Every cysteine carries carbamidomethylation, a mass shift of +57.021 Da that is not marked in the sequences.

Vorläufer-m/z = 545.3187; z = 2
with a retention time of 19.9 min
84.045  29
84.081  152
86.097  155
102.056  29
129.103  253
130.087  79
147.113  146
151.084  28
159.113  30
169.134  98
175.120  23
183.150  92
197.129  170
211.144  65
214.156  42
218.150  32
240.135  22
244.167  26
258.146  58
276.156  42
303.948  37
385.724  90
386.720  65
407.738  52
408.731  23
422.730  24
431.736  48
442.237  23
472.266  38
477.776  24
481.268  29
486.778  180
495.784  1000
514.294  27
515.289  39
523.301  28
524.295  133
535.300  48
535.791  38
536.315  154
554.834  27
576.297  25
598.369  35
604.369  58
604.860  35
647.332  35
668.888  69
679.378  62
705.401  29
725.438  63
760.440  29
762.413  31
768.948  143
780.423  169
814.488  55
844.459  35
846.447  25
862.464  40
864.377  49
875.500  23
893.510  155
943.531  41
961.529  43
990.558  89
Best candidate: no peptide assigned
Observed mass: 1088.623 Da

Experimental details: Source species: Mus musculus. Proteins were digested with trypsin. Setup: Q Exactive HF, HCD.